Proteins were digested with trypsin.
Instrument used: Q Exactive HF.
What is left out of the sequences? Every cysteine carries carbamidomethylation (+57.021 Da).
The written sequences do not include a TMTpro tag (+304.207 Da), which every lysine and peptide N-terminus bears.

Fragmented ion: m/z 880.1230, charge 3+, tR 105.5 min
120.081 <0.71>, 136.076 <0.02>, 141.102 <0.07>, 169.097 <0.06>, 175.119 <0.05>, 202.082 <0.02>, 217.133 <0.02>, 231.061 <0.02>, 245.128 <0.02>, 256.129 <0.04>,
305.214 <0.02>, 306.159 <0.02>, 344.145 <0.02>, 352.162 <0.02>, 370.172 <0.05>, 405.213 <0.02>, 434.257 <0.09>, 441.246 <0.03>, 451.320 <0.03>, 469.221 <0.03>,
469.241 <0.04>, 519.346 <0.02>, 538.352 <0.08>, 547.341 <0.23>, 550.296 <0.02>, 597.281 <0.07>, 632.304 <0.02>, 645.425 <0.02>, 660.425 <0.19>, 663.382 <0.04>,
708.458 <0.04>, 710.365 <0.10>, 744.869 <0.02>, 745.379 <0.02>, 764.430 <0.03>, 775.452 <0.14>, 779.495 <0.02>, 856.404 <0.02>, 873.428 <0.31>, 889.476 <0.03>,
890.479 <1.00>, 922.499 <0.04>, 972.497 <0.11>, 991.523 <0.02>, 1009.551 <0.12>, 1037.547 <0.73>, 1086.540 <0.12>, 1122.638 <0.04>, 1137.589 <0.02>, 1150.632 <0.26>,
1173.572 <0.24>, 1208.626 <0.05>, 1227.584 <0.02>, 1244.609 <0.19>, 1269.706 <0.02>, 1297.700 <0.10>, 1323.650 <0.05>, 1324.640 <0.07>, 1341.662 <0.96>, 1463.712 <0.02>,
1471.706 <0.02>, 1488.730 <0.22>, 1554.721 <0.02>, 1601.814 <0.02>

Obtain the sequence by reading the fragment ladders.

The precursor is at m/z 880.1230, its charge is 3+, and its neutral mass is 2637.347 Da.

Take water plus a proton (19.018) as the start and read the y series from the C-terminus:
y1 175.119: +156.101 = R
y2 306.159: +131.040 = M
y3 469.221: +163.062 = Y
y4 597.281: +128.060 = Q
y5 710.365: +113.084 = L/I
y6 873.428: +163.063 = Y
y7 972.497: +99.069 = V
y8 1086.540: +114.043 = N
y9 1173.572: +87.032 = S
y10 1244.609: +71.037 = A
y11 1341.662: +97.053 = P
y12 1488.730: +147.068 = F
y13 1601.814: +113.084 = L/I
What is left from the last y ion to MH+: 1036.54 = a stretch of undetermined residues

Reading the b ions from the N-terminus, with a proton (1.007) as the start:
b1 434.257: +433.250 = E with the terminal +304.21
b2 547.341: +113.084 = L/I
b3 660.425: +113.084 = L/I
b4 775.452: +115.027 = D
b5 890.479: +115.027 = D
b6 1037.547: +147.068 = F
b7 1150.632: +113.085 = L/I
b8 1297.700: +147.068 = F

The match is ELIDDFIFPASNVYLQYMR (calculated mass 2637.347 Da). Telling L from I takes more than these masses.

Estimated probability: 0.99
Fragment annotation:
120.081,immonium F
136.076,immonium Y
141.102,int. PA-28
169.097,int. PA
175.119,y1
202.082,int. SN
217.133,int. FP-28
231.061,int. DD
245.128,int. FP
256.129,int. PAS
305.214,tag ion
306.159,y2
344.145,int. IDD
370.172,int. PASN
405.213,int. YLQ
434.257,b1
469.221,y3
469.241,int. PASNV
519.346,a2
547.341,b2
597.281,y4
632.304,int. PASNVY
660.425,b3
710.365,y5
744.869,y12^2
775.452,b4
856.404,y6-17
873.428,y6
890.479,b5
972.497,y7
1009.551,a6
1037.547,b6
1086.540,y8
1122.638,a7
1150.632,b7
1173.572,y9
1227.584,y10-17
1244.609,y10
1269.706,a8
1297.700,b8
1323.650,y11-18
1324.640,y11-17
1341.662,y11
1471.706,y12-17
1488.730,y12
1601.814,y13